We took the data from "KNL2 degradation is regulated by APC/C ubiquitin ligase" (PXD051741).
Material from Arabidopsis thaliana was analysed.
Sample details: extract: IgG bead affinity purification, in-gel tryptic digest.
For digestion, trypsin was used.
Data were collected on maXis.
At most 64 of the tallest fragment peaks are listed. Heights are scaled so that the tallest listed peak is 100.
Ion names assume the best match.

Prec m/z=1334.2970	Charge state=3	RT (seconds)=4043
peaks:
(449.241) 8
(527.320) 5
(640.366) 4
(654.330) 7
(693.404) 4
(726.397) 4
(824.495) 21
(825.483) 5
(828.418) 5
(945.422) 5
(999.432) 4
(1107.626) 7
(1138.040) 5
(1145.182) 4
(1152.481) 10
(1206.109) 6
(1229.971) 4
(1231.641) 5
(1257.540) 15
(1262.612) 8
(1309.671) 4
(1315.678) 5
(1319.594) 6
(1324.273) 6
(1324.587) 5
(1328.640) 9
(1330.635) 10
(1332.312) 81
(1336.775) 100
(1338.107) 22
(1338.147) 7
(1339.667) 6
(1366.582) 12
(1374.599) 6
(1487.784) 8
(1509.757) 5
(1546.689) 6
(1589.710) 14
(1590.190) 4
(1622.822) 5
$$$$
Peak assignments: 449.241 = y4, 1152.481 = y22²⁺, 1257.540 = y24²⁺ +PL, 1374.599 = y26²⁺ +SM[Oxidation], 640.366 = b7, 824.495 = b9 +AI, 1487.784 = b15, 693.404 = b8-H2O, 1107.626 = b12-H2O, 1328.640 = parent-NH3³⁺
Match: ISPVAATAISTIQSM[Oxidation]PLSGFGNSNVSSFSSYDDGFSSQK [low]
Precursor neutral mass: 3999.869 Da